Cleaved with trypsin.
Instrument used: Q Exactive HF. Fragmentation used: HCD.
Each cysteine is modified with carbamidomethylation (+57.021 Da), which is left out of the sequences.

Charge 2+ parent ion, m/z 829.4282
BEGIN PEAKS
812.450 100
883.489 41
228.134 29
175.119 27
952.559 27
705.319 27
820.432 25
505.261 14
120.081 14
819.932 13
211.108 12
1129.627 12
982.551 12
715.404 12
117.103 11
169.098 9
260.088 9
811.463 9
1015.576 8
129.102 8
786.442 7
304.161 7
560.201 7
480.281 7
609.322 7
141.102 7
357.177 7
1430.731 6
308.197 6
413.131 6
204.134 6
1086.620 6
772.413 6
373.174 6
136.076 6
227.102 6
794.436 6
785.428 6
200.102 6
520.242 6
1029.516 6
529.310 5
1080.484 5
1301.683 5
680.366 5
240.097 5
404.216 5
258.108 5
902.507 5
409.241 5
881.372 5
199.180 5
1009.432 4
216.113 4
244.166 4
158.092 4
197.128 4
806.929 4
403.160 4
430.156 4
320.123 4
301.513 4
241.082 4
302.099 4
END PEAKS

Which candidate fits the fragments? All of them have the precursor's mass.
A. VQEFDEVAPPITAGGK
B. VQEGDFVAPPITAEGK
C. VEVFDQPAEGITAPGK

VQEGDFVAPPITAEGK (B). Matched ions (b and y): 6 for A, 12 for B and 2 for C.

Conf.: high
Peak labels: immonium F = 120.08 | y1-H2O+ = 129.10 | AP-CO internal = 141.10 | AP internal = 169.10 | y2+ = 204.13 | b2-NH3+ = 211.11 | b2+ = 228.13 | QE-H2O internal = 240.10 | QE internal = 258.11 | EGD internal = 302.10 | PPI internal = 308.20 | GDF internal = 320.12 | b3+ = 357.18 | y4+ = 404.22 | QEGD internal = 430.16 | PPITA internal = 480.28 | y5+ = 505.26 | PPITAE internal = 609.32 | y7+ = 715.40 | y8-H2O+ = 794.44 | y8+ = 812.45 | p-H2O++ = 820.43 | y9+ = 883.49 | y10+ = 982.55 | y11+ = 1129.63 | y13+ = 1301.68 | y14+ = 1430.73